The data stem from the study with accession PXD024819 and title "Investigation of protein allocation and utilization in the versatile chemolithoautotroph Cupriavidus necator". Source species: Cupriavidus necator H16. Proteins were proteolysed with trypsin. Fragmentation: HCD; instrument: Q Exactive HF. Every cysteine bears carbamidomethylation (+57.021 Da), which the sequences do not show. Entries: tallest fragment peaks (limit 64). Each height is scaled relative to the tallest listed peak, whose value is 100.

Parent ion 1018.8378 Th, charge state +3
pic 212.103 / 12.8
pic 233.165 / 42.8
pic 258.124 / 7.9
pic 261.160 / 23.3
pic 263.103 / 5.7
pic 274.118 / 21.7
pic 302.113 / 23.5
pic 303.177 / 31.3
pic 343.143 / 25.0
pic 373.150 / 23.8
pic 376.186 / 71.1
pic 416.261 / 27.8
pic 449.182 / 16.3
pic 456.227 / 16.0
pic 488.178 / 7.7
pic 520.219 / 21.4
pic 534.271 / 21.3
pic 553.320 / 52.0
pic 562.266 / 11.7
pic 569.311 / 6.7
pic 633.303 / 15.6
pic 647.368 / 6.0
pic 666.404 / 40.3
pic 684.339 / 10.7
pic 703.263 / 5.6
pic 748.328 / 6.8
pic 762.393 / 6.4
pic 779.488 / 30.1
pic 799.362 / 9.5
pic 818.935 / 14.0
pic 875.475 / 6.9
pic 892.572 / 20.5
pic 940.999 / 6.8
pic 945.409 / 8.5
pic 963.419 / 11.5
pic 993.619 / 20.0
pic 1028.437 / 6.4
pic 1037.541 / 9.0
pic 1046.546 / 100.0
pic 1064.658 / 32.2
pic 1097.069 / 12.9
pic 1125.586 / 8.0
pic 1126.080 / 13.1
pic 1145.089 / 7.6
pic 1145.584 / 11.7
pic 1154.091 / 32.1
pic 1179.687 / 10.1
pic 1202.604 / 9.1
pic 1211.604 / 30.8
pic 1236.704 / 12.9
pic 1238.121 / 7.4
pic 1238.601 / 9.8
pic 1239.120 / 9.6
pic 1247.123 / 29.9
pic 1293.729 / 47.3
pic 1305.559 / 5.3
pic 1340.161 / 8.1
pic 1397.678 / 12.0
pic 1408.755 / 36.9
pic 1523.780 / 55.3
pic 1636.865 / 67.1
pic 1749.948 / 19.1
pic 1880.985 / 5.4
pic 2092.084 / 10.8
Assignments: y3 +GAR = 303.177, y4 +L = 416.261, y5 +H = 553.320, y6 +L = 666.404, y7 +L = 779.488, y8 +L = 892.572, y9 +T = 993.619, y10 +A = 1064.658, y11 +D = 1179.687, y12 +G = 1236.704, y13 +G = 1293.729, y13^2 = 647.368, y14 +D = 1408.755, y15 +D = 1523.780, y15^2 = 762.393, y16 +L = 1636.865, y16^2 = 818.935, y17 +I = 1749.948, y17^2 = 875.475, y18 +M = 1880.985, y18^2 = 940.999, y20 +PN = 2092.084, y20^2 = 1046.546, y21^2 +T = 1097.069, y22^2 +G = 1125.586, y23^2 +G = 1154.091, y24^2 +D = 1211.604, y25^2 +A = 1247.123, y26^2 +W = 1340.161, y27^2 +D = 1397.678, b2 +IF = 261.160, b3 +D = 376.186, b4 +W = 562.266, b5 +A = 633.303, b6 +D = 748.328, b9 +GGT = 963.419, b12 +PNM = 1305.559, y20-18^2 = 1037.541, y23-18^2 = 1145.089, y23-17^2 = 1145.584, y24-18^2 = 1202.604, y25-18^2 = 1238.121, y25-17^2 = 1238.601, b9-18 = 945.409, a2 = 233.165, a4 = 534.271, internal PN = 212.103, internal WA = 258.124, internal FD = 263.103, internal DW-28 = 274.118, internal DW = 302.113, internal PNM = 343.143, internal DWA = 373.150, internal FDW = 449.182, internal PNMI = 456.227, internal DWAD = 488.178, internal FDWA = 520.219, internal PNMIL = 569.311, internal PNMILD = 684.339, y22^2 13C = 1126.080
Best match: IFDWADGGTPNMILDDGGDATLLLHLGAR (99%)
Mods: none; Formula: C135H208N36O43S; Error: -0.0 ppm; Backbone bonds with an ion: 24 of 28; Source protein: Adenosylhomocysteinase (ahcY, Q0KF25); Position in protein: 121-149